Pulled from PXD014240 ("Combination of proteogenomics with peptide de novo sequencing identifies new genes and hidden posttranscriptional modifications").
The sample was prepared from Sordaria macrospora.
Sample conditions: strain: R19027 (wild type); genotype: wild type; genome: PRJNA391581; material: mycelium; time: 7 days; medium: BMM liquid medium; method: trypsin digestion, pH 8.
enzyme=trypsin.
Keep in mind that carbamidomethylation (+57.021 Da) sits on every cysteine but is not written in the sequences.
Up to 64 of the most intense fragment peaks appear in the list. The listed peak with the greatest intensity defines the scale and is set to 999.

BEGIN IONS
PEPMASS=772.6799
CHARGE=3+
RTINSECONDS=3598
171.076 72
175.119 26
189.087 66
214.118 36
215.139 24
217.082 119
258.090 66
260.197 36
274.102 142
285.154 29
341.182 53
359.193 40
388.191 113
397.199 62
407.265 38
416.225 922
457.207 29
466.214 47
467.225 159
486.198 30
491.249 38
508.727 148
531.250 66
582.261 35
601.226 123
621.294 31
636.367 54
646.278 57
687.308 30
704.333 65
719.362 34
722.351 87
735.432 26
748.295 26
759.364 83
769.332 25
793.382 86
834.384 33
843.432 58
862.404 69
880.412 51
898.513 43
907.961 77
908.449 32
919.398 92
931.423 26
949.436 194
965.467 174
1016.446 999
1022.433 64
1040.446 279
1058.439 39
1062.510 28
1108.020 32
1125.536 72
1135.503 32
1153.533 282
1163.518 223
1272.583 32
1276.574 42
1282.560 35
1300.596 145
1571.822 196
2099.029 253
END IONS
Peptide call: HSLEPGTASCIFPCLDDPGSR [probable, 90%]
Theoretical neutral mass: 2315.0311 Da
Precursor mass error: -5.7 ppm
Backbone bonds with an ion: 14 of 20
Organism: Sordaria macrospora
Observed mass: 2315.018 Da
Residues the ladder does not order: H1-E4, P5-G6, P18-S20
Identified fragments: y1 = 175.119, internal-PC = 258.090, b8-H2O++ = 388.191, b8++ = 397.199, y4 = 416.225, b4 = 467.225, internal-PCLD = 486.198, y9++ = 508.727, y5 = 531.250, y10++ = 582.261, internal-PCLDD = 601.226, b6 = 621.294, y6 = 646.278, b7-H2O = 704.333, b7 = 722.351, y7 = 759.364, b8 = 793.382, b9-H2O = 862.404, b9 = 880.412, y8 = 919.398, y9 = 1016.446, b10-H2O = 1022.433, b10 = 1040.446, a11 = 1125.536, b11 = 1153.533, y10 = 1163.518, b12 = 1300.596